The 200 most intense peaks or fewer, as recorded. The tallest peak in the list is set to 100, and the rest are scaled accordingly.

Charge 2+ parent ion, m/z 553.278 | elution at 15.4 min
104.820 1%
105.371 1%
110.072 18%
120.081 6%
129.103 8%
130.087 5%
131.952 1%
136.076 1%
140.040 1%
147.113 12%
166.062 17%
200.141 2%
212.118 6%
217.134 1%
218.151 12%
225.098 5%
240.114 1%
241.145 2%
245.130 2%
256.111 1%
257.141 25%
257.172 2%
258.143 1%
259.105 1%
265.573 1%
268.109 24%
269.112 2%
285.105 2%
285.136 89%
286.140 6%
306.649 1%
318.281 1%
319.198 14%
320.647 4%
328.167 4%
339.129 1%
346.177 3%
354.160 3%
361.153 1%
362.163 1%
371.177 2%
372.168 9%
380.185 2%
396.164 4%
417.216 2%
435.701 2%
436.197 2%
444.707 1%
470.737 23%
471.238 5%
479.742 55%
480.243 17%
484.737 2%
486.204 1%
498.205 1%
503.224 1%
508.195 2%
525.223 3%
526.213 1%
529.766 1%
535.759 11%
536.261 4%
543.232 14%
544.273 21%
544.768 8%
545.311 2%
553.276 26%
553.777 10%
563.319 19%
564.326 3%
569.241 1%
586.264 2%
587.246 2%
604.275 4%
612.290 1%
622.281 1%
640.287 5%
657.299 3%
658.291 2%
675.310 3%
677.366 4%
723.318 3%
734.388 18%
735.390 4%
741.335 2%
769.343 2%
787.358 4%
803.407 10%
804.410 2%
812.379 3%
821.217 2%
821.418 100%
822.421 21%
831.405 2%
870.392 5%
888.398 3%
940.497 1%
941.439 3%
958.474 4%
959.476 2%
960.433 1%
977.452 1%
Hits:
1. FHSGNPFTAK [very high, 99%]
Modified residues: none
Elemental formula: C51H72N14O14
Explained intensity: 82%
Bonds covered: 9 of 9
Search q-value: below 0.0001
Protein match: Oligopeptide/dipeptide ABC transporter, periplasmic oligopeptide/dipeptide-binding protein (DVU_0169, Q72FP4)
Location: 97-106
Order not shown by the fragments: none
Matched peaks:
  110.072 immonium H
  120.081 immonium F
  129.103 y1-H2O
  130.087 y1-NH3
  147.113 y1
  200.141 y2-H2O
  217.134 int(PF-CO)
  218.151 y2
  225.098 int(HS)
  245.130 int(PF)
  257.141 a2
  258.143 a2+i
  259.105 int(SGN)
  285.136 b2
  286.140 b2+i
  319.198 y3
  320.647 b6²⁺
  328.167 int(PFT-H2O)
  346.177 int(PFT)
  354.160 b3-H2O
  372.168 b3
  396.164 int(HSGN)
  417.216 int(PFTA)
  435.701 b8-H2O²⁺
  436.197 b8-NH3²⁺
  444.707 b8²⁺
  470.737 y9-H2O²⁺
  471.238 y9-H2O²⁺+i
  479.742 y9²⁺
  480.243 y9²⁺+i
  525.223 b5-H2O
  526.213 b5-NH3
  543.232 b5
  544.273 precursor-H2O²⁺
  545.311 y5-H2O
  553.276 precursor²⁺
  553.777 precursor²⁺+i
  563.319 y5
  564.326 y5+i
  612.290 a6
  622.281 b6-H2O
  640.287 b6
  677.366 y6
  734.388 y7
  735.390 y7+i
  769.343 b7-H2O
  787.358 b7
  803.407 y8-H2O
  804.410 y8-H2O+i
  821.418 y8
  822.421 y8+i
  870.392 b8-H2O
  888.398 b8
  941.439 b9-H2O
  958.474 y9
  959.476 y9+i

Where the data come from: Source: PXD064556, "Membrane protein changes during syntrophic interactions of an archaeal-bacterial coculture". Organisms in this study: Nitratidesulfovibrio vulgaris str. Hildenborough and Methanococcus maripaludis S2. The sample: material: whole cells; medium: CCMA medium, anaerobic, 37 °C; time: stationary phase. Digested with trypsin. Instrument = Orbitrap Exploris 480; fragmentation = HCD.